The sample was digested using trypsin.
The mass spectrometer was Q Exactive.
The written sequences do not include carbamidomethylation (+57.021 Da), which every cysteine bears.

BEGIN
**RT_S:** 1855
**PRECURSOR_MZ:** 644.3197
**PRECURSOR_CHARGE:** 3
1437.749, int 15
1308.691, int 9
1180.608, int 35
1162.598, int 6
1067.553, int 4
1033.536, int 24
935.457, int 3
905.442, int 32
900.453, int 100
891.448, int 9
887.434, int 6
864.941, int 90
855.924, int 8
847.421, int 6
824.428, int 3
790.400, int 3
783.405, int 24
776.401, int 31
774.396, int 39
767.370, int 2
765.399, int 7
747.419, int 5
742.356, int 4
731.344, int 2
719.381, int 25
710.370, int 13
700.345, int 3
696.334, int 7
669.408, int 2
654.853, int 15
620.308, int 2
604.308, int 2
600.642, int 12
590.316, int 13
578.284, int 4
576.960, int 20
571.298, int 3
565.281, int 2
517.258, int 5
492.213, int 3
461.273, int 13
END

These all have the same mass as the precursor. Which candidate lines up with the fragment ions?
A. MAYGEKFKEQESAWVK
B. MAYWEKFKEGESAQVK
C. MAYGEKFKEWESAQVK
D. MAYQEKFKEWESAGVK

MAYQEKFKEWESAGVK, labeled D. b and y ion matches: 5 for A, 4 for B, 4 for C and 14 for D.

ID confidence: confident
Fragment assignments:
mz,ion
461.273,y5
590.316,y6
776.401,y7
905.442,y8
1033.536,y9
1180.608,y10
1308.691,y11
654.853,y11^2+
1437.749,y12
719.381,y12^2+
783.405,y13^2+
864.941,y14^2+
576.960,y14^3+
900.453,y15^2+
600.642,y15^3+
578.284,b9^2+
887.434,y8-H2O
1162.598,y10-H2O
710.370,y12-H2O^2+
774.396,y13-H2O^2+
855.924,y14-H2O^2+
891.448,y15-H2O^2+
492.213,int. AYQE